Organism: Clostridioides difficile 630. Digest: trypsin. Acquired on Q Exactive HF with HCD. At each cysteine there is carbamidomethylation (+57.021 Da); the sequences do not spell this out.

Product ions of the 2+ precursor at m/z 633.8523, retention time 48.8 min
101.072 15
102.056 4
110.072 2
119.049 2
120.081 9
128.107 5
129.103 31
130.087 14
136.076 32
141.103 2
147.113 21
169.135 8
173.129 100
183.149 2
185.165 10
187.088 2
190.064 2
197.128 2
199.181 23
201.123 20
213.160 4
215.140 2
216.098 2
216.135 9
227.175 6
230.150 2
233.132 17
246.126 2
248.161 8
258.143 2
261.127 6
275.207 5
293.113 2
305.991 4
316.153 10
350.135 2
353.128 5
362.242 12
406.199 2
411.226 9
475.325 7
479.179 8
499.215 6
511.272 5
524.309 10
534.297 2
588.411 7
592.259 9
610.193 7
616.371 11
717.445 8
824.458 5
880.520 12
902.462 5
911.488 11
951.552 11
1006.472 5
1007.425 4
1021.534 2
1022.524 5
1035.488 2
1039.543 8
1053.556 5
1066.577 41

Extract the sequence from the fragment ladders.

Precursor (2+) at m/z 633.8523: neutral mass 1265.690 Da.

The y ions, taken from the C-terminus, build up from water plus a proton (19.018):
y1 147.113: +128.095 = K
y2 275.207: +128.094 = K
y3 362.242: +87.035 = S
y4 475.325: +113.083 = L/I
y5 588.411: +113.086 = L/I
y6 717.445: +129.034 = E
y7 880.520: +163.075 = Y
y8 951.552: +71.032 = A
y9 1066.577: +115.025 = D
What is left from the last y ion to MH+: 200.12 = a gap that may be L/I + S, or T + V (this step gives no order)

b series, read from the N-terminus, beginning at a proton (1.007):
b2 201.123: +200.116 = a gap that may be L/I + S, or T + V (this step gives no order)
b3 316.153: +115.030 = D

These singly charged ions give only part of the sequence: [200.116]DAYELLSKK. Any L could be I.

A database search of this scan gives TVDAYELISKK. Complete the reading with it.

Gap 200.116 -> TV (200.116)
Whole peptide: calculated 1265.687 Da, measured 1265.690.

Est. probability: 99%
Fragment matches: 147.113 [y1]; 275.207 [y2]; 362.242 [y3]; 475.325 [y4]; 588.411 [y5]; 717.445 [y6]; 880.520 [y7]; 951.552 [y8]; 1066.577 [y9]; 201.123 [b2]; 316.153 [b3]; 129.103 [y1-H2O]; 130.087 [y1-NH3]; 173.129 [a2]; 216.135 [int(SK)]; 293.113 [int(YE)]; 350.135 [int(DAY)]; 406.199 [int(YEL)]; 479.179 [int(DAYE)]; 102.056 [immonium E]; 136.076 [immonium Y]
Further peaks fit a co-eluting peptide: LLQSSNVLYTK/2 at m/z 633.36, with 227.175 [b2]; 248.161 [y2]; 411.226 [y3]; 524.309 [y4]; 824.458 [y7]; 911.488 [y8]; 1039.543 [y9]